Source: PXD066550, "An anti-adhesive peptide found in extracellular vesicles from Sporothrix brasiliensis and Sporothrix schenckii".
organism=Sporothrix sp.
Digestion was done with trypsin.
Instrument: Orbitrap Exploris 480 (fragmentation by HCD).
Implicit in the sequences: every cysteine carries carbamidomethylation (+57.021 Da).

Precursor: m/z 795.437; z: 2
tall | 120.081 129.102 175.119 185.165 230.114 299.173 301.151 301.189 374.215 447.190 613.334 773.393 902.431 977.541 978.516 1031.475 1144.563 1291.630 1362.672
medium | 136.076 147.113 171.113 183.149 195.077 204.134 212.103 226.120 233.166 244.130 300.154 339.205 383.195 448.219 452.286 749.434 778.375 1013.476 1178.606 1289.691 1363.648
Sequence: LGQISLHIDPSQPGK (99%)
PTMs: none; Formula: C70H116N20O22; Calculated monoisotopic mass: 1588.8573 Da; Cleavages seen: 9 of 14; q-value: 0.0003; Observed mass: 1588.859 Da
Fragment matches:
ion	m/z
y1 +K	147.113
y2 +G	204.134
y3 +P	301.189
y6 +PSQ	613.334
y9 +HID	978.516
y11 +SL	1178.606
b2 +LG	171.113
b3 +Q	299.173
b7	749.434
b9 +ID	977.541
b12 +PSQ	1289.691
y1-H2O	129.102
Another precursor seems to contribute: TQAFLEEGNLDGAAR [z=2] - y1 175.119, b2 230.114, b3 301.151, y4 374.215, b4 448.219, y8 773.393, y9 902.431, y10 1031.475, y11 1144.563, y12 1291.630, y13 1362.672